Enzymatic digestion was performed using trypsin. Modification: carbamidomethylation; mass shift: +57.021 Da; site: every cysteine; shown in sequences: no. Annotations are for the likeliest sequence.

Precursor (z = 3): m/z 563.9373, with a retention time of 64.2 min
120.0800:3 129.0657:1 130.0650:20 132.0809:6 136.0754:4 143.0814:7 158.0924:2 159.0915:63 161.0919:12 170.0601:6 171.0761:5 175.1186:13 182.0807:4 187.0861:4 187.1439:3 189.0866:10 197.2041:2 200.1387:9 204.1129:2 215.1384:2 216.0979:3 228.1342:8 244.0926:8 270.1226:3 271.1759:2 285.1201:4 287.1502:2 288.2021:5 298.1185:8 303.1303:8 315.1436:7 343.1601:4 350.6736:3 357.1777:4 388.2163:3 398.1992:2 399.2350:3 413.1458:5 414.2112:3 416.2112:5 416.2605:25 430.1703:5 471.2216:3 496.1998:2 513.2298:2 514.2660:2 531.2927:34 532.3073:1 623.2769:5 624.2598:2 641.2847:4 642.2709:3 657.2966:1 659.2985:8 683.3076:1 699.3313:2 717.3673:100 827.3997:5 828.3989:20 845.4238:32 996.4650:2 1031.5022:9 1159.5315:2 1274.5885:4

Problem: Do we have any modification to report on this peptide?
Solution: No, none to report.

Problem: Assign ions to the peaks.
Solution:
mz,ion
717.37,y5
159.09,immonium W
531.29,y4
845.42,y6
416.26,y3
828.40,y6-NH3
175.12,y1
161.09,a2
189.09,b2
200.14,internal NL-CO
1031.50,y7
303.13,b3
659.30,b6
228.13,internal NL
244.09,internal DQ
315.14,internal QW
288.20,y2
430.17,internal DQW
416.21,b4
171.08,b2-H2O
1274.59,y9
357.18,internal LDQ
641.28,b6-H2O
343.16,internal NLD
285.12,b3-H2O
216.10,internal TN
388.22,a4
350.67,y5-NH3²⁺
399.24,y3-NH3
642.27,b6-NH3
414.21,y6-H2O²⁺
471.22,internal NLDQ
287.15,internal QW-CO
513.23,b5-H2O
398.20,b4-H2O
514.27,y4-NH3
158.09,y1-NH3
271.18,y2-NH3

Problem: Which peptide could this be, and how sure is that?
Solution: {"STNLDQWQWDQLR": "99%"}